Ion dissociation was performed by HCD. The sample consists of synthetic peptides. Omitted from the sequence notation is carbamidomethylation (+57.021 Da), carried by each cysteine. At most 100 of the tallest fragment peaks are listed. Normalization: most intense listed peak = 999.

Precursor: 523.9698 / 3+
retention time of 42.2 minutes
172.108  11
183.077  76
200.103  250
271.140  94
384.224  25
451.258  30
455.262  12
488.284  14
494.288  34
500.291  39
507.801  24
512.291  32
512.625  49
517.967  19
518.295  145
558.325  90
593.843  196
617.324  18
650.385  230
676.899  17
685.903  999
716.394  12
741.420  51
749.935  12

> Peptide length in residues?
15 amino acid residues.

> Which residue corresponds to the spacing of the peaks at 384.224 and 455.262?
The match is alanine (A): gap 71.038, residue mass 71.037.

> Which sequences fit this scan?
AQALATLGKVEEALR
How sure: 99%
Alternatives: none in contention

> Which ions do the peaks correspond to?
685.90 → y13^2
200.10 → b2
650.39 → y12^2
593.84 → y11^2
518.30 → precursor-NH3^3
271.14 → b3
558.33 → y10^2
183.08 → b2-NH3
741.42 → y14-NH3^2
500.29 → y14^3
451.26 → y8^2
384.22 → b4
507.80 → y9^2
517.97 → precursor-H2O^3
617.32 → y5
676.90 → y13-H2O^2
488.28 → y4
716.39 → y6
455.26 → b5
749.94 → y14^2
172.11 → a2